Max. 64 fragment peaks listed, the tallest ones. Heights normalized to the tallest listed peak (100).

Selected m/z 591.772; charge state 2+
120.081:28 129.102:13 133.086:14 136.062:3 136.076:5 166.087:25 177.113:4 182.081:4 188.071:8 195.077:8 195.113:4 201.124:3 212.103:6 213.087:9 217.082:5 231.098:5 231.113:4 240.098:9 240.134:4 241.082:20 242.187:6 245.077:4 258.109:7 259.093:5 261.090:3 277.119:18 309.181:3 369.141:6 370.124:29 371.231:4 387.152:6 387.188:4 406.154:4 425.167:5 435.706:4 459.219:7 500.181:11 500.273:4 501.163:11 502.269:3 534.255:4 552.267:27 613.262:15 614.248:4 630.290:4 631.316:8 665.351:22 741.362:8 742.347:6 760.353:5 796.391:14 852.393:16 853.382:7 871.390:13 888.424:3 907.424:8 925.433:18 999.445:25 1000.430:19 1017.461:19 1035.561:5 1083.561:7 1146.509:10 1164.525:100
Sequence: QEEMLKEEF
Assignment confidence: very high
Mods: none
Molecular formula: C51H79N11O19S
Explained intensity: 59%
From protein: Guanylate-binding protein 4 (GBP4, Q96PP9)
Location: 571-579
Neutral mass: 1181.529 Da
Fragment annotation: 370.12 -> b3-NH3; 120.08 -> imm F; 552.27 -> y4; 166.09 -> y1; 999.45 -> b8-H2O; 665.35 -> y5; 241.08 -> b2-NH3; 1017.46 -> b8; 1000.43 -> b8-NH3; 925.43 -> y7; 277.12 -> y2-H2O; 613.26 -> b5-H2O; 796.39 -> y6; 871.39 -> b7-NH3; 500.18 -> b4-H2O; 501.16 -> b4-NH3; 240.10 -> b2-H2O; 741.36 -> b6-H2O; 907.42 -> y7-H2O; 258.11 -> b2; 369.14 -> b3-H2O; 242.19 -> int LK; 387.15 -> b3; 742.35 -> b6-NH3; 259.09 -> int EE; 231.10 -> int EE-CO; 534.26 -> y4-H2O; 614.25 -> b5-NH3; 387.19 -> int KEE; 435.71 -> b7-H2O^2; 500.27 -> int LKEE; 371.23 -> int LKE; 261.09 -> int EM; 502.27 -> int EMLK

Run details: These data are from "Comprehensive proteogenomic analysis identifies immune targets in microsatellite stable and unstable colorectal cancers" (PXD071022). organism=Homo sapiens. Sample details: material: primary tumor tissue (large intestine); clinical group: colorectal adenocarcinoma; extract: HLA class I peptides (W6/32 immunoprecipitation). Keep in mind that nobody digested this sample with a protease before measuring it. Measured on Orbitrap Ascend.